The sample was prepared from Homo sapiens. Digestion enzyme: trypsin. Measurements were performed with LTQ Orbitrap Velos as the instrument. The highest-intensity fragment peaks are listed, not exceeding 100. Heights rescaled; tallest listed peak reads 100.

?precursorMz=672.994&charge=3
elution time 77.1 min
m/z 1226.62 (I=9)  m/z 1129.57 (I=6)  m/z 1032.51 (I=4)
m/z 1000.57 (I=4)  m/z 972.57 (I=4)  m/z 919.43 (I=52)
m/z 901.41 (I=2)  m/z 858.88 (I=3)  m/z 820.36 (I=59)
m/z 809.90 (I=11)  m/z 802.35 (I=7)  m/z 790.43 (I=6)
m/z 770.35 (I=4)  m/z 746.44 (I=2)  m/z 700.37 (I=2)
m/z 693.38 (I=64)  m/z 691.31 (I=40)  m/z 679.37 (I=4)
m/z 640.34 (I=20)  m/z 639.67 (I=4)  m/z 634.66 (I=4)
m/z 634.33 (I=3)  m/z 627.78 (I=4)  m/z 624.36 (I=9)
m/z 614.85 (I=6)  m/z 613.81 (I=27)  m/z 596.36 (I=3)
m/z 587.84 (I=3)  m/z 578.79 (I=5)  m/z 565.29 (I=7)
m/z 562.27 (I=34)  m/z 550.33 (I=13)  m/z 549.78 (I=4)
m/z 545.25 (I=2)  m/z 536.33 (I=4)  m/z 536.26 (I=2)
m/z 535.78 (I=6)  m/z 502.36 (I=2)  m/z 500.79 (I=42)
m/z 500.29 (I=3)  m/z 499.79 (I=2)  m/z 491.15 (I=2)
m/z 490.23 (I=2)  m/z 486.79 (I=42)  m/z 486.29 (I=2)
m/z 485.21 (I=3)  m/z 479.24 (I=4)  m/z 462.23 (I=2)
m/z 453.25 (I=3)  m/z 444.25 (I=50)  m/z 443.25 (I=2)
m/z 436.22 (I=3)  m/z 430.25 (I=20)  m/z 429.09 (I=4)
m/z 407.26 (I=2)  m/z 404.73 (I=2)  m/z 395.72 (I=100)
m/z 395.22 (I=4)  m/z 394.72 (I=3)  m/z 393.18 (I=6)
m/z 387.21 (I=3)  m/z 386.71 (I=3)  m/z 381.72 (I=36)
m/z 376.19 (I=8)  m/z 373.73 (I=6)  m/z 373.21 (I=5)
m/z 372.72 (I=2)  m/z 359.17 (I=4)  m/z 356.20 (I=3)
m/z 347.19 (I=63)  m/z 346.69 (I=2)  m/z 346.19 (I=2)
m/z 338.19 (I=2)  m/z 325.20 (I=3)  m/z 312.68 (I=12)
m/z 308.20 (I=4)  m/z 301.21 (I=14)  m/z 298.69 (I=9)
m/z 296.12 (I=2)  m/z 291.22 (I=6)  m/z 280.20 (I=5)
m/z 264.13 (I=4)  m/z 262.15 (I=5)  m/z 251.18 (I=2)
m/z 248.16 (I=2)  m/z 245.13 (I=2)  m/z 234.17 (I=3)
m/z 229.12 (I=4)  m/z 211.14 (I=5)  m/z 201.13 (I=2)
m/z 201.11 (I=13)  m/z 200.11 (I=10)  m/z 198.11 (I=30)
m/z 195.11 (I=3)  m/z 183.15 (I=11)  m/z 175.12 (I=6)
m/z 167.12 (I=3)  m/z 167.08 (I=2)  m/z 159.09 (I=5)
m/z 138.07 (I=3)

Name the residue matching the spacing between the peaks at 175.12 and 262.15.
The observed gap, 87.03, agrees with the residue mass of serine (S), 87.03.

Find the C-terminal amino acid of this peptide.
Arginine (R).

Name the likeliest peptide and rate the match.
[+144.1021]-RPPES[+79.9663]PPIVEEWNSR - confident, 99%

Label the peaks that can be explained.
159.09 (imm(W)), 167.12 (internal PP-CO), 175.12 (y1+), 183.15 (internal PI-CO), 195.11 (internal PP), 211.14 (internal PI), 229.12 (internal VE), 245.13 (y2-NH3+), 248.16 (b3++), 262.15 (y2+), 301.21 (b1+), 308.20 (internal PPI), 312.68 (b4++), 347.19 (b5-H3PO4++), 359.17 (y3-NH3+), 376.19 (y3+), 395.72 (b6-H3PO4++), 407.26 (internal PPIV), 444.25 (b7-H3PO4++), 491.15 (internal PPES[+79.9663]), 500.79 (b8-H3PO4++), 545.25 (y4-NH3+), 549.78 (b8++), 550.33 (b9-H3PO4++), 562.27 (y4+), 565.29 (y9++), 596.36 (a4+), 613.81 (y10++), 614.85 (b10-H3PO4++), 624.36 (b4+), 640.34 (p-H3PO4+++), 679.37 (b11-H3PO4++), 691.31 (y5+), 693.38 (b5-H3PO4+), 790.43 (b6-H3PO4+), 802.35 (y6-H2O+), 809.90 (y14-H3PO4++), 820.36 (y6+), 858.88 (y14++), 919.43 (y7+), 1000.57 (b8-H3PO4+), 1032.51 (y8+), 1129.57 (y9+), 1226.62 (y10+)

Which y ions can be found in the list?
y1, y2, y3, y4, y5, y6, y7, y8, y9, y10 and y14.

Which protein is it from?
RNA guanine-N7 methyltransferase activating subunit (RAMAC, Q9BTL3), residues 32 to 46; it is shared, with other genes numbering 1.

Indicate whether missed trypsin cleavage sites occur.
No missed sites.